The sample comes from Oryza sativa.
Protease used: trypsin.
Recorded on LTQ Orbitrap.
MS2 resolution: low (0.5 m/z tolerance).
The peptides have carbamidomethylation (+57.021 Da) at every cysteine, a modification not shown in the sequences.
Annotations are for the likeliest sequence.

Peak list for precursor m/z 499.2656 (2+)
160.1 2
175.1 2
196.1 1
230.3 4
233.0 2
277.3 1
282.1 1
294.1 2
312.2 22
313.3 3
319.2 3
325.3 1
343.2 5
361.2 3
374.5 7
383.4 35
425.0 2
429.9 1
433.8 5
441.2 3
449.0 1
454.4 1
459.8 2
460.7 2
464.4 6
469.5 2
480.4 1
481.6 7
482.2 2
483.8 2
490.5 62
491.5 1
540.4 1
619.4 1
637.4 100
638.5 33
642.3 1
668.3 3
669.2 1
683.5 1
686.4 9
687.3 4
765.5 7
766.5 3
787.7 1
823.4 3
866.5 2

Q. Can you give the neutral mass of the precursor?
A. (m/z − 1.00728) × 2 = 996.517 Da.

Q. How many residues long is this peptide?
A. Number of residues: 8.

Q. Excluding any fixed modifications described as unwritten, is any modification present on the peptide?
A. No modification to report.

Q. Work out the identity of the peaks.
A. 175.1 = y1 +R | 312.2 = y2 +H | 637.4 = y5 +PVE | 319.2 = y5^2+ | 765.5 = y6 +K | 383.4 = y6^2+ | 866.5 = y7 +T | 433.8 = y7^2+ | 233.0 = b2 +MT | 361.2 = b3 +K | 686.4 = b6 +PVE | 823.4 = b7 +H | 294.1 = y2-H2O | 343.2 = b3-H2O | 668.3 = b6-H2O | 490.5 = precursor-H2O^2+ | 638.5 = y5 isotope | 669.2 = b6-H2O isotope | 687.3 = b6 isotope | 766.5 = y6 isotope

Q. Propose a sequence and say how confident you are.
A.
1. MTKPVEHR, 0.99

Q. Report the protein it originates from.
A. Nuclear pore complex protein GP210 (OsJ_30371, B9G551), residues 35 to 42; it is shared, with other genes numbering 2.

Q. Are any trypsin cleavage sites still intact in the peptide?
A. None were missed.

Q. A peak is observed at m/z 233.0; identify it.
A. The signal at m/z 233.0 is annotated b2: the first 2 residues (MT), charge 1+.

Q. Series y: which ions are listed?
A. y1, y2, y5, y6 and y7.